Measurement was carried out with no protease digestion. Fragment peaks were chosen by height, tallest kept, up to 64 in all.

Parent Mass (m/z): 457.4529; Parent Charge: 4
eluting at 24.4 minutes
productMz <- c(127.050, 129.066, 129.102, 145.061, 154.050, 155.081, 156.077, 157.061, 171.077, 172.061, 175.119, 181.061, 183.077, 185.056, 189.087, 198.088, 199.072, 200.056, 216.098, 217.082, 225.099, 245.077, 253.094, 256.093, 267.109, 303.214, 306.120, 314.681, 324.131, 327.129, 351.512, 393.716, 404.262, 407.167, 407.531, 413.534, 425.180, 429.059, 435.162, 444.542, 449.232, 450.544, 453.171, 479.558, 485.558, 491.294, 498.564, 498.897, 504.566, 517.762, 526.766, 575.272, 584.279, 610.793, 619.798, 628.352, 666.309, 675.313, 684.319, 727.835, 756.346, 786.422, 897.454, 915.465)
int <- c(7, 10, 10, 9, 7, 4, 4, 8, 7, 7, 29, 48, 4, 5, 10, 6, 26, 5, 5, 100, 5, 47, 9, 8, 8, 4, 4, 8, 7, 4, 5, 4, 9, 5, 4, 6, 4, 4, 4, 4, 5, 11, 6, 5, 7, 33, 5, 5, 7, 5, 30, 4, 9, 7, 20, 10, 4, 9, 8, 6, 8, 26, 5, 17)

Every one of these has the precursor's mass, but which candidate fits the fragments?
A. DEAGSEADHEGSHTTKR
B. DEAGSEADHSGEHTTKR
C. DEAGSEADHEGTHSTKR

C, namely DEAGSEADHEGTHSTKR. How many b and y ions match? 17 for A, 15 for B and 20 for C.

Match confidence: 0.99
Explained peaks: 127.050 internal GS-H2O, 129.066 internal AG, 145.061 internal GS, 171.077 internal ST-H2O, 175.119 y1, 189.087 internal ST, 198.088 internal AGS-H2O, 216.098 internal AGS, 217.082 a2, 225.099 internal HS, 245.077 b2, 253.094 internal DH, 267.109 internal HE, 303.214 y2, 314.681 y5 2+, 324.131 internal ADH, 351.512 y9 3+, 393.716 y7 2+, 404.262 y3, 413.534 y11 3+, 425.180 internal HEGT, 449.232 y8-H2O 2+, 453.171 internal EADH, 485.558 y13 3+, 491.294 y4, 504.566 y14 3+, 517.762 y9-H2O 2+, 526.766 y9 2+, 575.272 y10-H2O 2+, 584.279 y10 2+, 610.793 y11-H2O 2+, 619.798 y11 2+, 628.352 y5, 675.313 y12-H2O 2+, 684.319 y12 2+, 727.835 y13 2+, 756.346 y14 2+, 786.422 y7, 897.454 y8-H2O, 915.465 y8